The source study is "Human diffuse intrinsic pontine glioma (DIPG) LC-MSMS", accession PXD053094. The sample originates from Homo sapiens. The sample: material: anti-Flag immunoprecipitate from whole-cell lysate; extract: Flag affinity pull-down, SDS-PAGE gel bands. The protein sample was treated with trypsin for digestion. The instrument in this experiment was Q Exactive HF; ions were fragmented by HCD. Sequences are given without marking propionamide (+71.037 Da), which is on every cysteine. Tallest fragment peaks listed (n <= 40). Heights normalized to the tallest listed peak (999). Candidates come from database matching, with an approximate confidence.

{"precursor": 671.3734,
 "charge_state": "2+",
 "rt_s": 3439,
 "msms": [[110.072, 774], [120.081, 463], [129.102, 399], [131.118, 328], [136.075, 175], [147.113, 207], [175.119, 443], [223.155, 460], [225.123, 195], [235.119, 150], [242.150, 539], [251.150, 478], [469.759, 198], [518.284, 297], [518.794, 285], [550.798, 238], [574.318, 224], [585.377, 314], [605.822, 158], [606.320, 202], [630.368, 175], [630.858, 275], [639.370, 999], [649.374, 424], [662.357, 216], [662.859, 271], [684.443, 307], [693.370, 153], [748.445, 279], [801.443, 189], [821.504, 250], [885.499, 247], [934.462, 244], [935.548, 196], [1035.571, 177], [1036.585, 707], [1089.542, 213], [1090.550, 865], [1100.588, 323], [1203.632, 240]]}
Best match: LQTNHVTM[+15.9949]LLR (high, 99%)
PTMs: oxidation on M8
Formula: C57H100N18O17S
Share of listed intensity explained: 53%
Bonds covered: 5 of 10
Measured neutral mass: 1340.732 Da
Stretches of unproven order: L1-Q2, T3-N4, T7-L10
Annotation: imm(H) 110.072, y1 175.119, b2-NH3 225.123, b2 242.150, y9++ 550.798, y5-CH4SO 585.377, y10-H2O++ 605.822, y10-NH3++ 606.320, parent-CH4SO++ 639.370, y5 649.374, parent-NH3++ 662.859, y6-CH4SO 684.443, b6 693.370, y6 748.445, y7-CH4SO 821.504, y7 885.499, y8-CH4SO 935.548, y9-CH4SO 1036.585, y9 1100.588